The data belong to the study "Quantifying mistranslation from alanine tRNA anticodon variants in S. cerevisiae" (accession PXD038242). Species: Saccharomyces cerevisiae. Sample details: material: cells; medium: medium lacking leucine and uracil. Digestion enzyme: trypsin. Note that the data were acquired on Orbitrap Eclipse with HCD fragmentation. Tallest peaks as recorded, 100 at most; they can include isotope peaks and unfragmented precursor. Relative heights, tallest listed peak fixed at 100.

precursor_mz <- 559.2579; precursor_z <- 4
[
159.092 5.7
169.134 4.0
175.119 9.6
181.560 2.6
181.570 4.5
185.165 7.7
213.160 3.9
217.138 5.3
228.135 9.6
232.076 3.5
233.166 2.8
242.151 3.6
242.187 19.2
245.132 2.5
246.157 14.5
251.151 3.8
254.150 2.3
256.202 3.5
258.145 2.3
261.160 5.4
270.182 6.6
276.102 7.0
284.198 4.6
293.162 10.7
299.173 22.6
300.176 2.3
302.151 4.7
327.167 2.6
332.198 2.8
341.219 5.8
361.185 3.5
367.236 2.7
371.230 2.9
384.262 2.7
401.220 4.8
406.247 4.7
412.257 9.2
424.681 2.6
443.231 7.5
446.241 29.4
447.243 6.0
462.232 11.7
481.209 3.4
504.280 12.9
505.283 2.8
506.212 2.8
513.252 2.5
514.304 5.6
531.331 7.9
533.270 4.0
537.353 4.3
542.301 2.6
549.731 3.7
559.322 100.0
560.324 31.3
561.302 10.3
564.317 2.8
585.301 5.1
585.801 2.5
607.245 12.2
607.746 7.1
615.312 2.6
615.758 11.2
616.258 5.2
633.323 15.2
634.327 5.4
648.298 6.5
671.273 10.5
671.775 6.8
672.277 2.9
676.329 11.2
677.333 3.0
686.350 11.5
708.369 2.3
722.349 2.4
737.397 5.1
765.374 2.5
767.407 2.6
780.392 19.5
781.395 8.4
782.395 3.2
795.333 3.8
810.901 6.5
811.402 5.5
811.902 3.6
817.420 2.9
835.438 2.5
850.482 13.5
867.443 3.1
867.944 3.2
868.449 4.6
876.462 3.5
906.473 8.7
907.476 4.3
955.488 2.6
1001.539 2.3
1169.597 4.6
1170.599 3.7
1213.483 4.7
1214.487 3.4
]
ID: LHETHDDYSDQIFESLER [0.99]
Calculated monoisotopic mass: 2232.9924 Da
Explained intensity: 19%
Cleavages seen: 10 of 17
Source protein: Phosphomevalonate kinase (ERG8, P24521)
Protein positions: 319-336
Precursor neutral mass: 2233.002 Da
Order not fixed by the main ion series: L1-H2, E3-D7, S15-E17
Ions assigned: 175.12: y1+; 504.28: y4+; 633.32: y5+; 780.39: y6+; 251.15: b2+; 424.68: b7++; 506.21: b8++; 549.73: b9++; 1213.48: b10+; 607.25: b10++; 671.27: b11++; 615.31: y5-H2O+; 505.28: y4+ isotope; 607.75: b10++ isotope; 634.33: y5+ isotope; 671.78: b11++ isotope; 672.28: b11++ 2nd isotope; 781.40: y6+ isotope; 782.40: y6+ 2nd isotope; 1214.49: b10+ isotope